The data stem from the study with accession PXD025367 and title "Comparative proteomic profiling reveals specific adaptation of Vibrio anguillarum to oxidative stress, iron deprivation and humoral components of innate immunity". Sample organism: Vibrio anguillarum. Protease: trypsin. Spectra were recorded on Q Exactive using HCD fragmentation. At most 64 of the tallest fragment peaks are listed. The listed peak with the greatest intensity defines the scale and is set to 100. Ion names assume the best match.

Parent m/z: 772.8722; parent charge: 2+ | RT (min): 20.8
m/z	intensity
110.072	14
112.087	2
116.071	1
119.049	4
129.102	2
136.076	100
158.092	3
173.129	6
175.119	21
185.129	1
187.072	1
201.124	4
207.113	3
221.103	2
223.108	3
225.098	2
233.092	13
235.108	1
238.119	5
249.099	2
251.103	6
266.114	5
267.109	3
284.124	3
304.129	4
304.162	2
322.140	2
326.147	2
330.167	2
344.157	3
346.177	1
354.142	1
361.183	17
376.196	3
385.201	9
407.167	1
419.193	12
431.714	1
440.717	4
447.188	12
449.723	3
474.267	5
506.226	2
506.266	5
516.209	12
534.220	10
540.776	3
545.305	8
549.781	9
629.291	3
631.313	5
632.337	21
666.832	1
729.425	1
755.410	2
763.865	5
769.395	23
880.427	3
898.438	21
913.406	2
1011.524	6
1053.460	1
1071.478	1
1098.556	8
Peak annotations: 175.119 -> y1+; 304.162 -> y2+; 361.183 -> y3+; 474.267 -> y4+; 545.305 -> y5+; 632.337 -> y6+; 769.395 -> y7+; 385.201 -> y7++; 898.438 -> y8+; 449.723 -> y8++; 1011.524 -> y9+; 506.266 -> y9++; 1098.556 -> y10+; 549.781 -> y10++; 631.313 -> y11++; 666.832 -> y12++; 284.124 -> b3+; 447.188 -> b4+; 534.220 -> b5+; 913.406 -> b8+; 1071.478 -> b10+; 158.092 -> y1-NH3+; 344.157 -> y3-NH3+; 376.196 -> y7-H2O++; 880.427 -> y8-H2O+; 440.717 -> y8-H2O++; 540.776 -> y10-H2O++; 266.114 -> b3-H2O+; 516.209 -> b5-H2O+; 629.291 -> b6-H2O+; 1053.460 -> b10-H2O+; 419.193 -> a4+; 506.226 -> a5+; 763.865 -> parent-H2O++; 173.129 -> int. SI-CO; 185.129 -> int. AI; 187.072 -> int. GE; 201.124 -> int. SI; 207.113 -> int. AY-CO; 223.108 -> int. YS-CO; 225.098 -> int. HS; 233.092 -> int. YS-H2O; 235.108 -> int. AY; 249.099 -> int. EH-H2O; 251.103 -> int. YS; 267.109 -> int. EH; 304.129 -> int. AYS-H2O; 322.140 -> int. AYS; 330.167 -> int. SIE; 354.142 -> int. EHS; 110.072 -> imm. H; 112.087 -> imm. R-NH3; 136.076 -> imm. Y
ID: [Gln->pyro-Glu]-QTAYSIEHSAIGER
Certainty: 99%
Mods: cyclisation to pyroglutamate on the N-terminus
Calculated mass: 1543.7267 Da
Precursor error: +2.0 ppm
Cleavages seen: 12 of 13
Residues whose order the peaks leave open: Q1-T2